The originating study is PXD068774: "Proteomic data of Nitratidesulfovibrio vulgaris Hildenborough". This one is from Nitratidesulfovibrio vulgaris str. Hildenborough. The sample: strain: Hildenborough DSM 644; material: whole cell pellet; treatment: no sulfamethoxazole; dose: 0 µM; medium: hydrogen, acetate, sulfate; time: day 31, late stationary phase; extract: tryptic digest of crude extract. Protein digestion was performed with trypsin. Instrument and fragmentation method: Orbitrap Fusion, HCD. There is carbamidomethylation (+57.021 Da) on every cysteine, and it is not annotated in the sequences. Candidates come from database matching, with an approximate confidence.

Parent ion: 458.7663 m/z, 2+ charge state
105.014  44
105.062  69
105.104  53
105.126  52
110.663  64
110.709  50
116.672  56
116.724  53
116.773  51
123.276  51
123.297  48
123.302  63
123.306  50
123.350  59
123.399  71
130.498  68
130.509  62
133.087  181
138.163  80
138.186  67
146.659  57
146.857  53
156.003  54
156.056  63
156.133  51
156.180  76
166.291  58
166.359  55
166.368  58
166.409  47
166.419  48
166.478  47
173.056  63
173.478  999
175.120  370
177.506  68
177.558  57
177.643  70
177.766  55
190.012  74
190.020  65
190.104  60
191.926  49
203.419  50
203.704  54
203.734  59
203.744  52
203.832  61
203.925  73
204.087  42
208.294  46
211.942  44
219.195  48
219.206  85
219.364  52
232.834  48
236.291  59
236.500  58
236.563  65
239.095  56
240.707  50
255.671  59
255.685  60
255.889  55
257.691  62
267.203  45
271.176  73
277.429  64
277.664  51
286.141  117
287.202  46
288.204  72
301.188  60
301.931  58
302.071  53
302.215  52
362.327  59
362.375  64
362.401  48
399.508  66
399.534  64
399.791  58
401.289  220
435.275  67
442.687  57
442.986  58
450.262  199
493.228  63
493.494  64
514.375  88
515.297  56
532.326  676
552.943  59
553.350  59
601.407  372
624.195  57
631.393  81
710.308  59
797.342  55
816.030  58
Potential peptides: {"GDIVPFIR": "99%"}
Modifications: none
Theoretical neutral mass: 915.5178 Da
Precursor error: +0.3 ppm
Cleavages seen: 6 of 7
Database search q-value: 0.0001
Source protein: Chemotaxis protein CheA (cheA-1, Q72BP0)
Protein positions: 617-624
Species: Nitratidesulfovibrio vulgaris
Annotated peaks: 173.056 [b(2)], 175.120 [y(1)], 271.176 [y(2)-NH3], 286.141 [b(3)], 288.204 [y(2)], 435.275 [y(3)], 515.297 [y(4)-NH3], 532.326 [y(4)], 631.393 [y(5)]